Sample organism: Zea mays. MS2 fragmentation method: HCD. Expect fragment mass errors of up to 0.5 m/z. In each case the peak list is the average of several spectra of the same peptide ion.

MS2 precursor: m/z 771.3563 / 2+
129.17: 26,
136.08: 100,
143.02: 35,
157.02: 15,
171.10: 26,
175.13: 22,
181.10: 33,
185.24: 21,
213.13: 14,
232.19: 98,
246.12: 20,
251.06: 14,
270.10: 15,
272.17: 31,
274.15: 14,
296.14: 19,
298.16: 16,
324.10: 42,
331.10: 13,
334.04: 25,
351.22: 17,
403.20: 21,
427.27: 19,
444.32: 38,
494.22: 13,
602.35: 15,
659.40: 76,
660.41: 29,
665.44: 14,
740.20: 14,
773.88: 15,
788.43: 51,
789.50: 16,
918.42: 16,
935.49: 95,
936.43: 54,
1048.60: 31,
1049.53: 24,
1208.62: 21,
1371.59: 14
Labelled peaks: 175.13 -> y1 +R; 232.19 -> y2 +G; 444.32 -> y4 +PD; 602.35 -> y6 +GT; 659.40 -> y7 +G; 788.43 -> y8 +E; 935.49 -> y9 +F; 1048.60 -> y10 +I; 1208.62 -> y11 +C[Carbamidomethyl]; 1371.59 -> y12 +Y; 171.10 -> b2 +GI; 494.22 -> b4 +YC[Carbamidomethyl]; 427.27 -> y4-NH3; 918.42 -> y9-NH3; 136.08 -> immonium Y; 660.41 -> y7 isotope; 789.50 -> y8 isotope; 936.43 -> y9 isotope; 1049.53 -> y10 isotope
Leading candidate: GIYC[Carbamidomethyl]IFEGGTPDGR
Match confidence: near certain, 99%
Other candidates: none found
Calculated mass: 1540.6980 Da
Explained intensity: 64%
Stretches of unproven order: G1-I2, G9-T10, P11-D12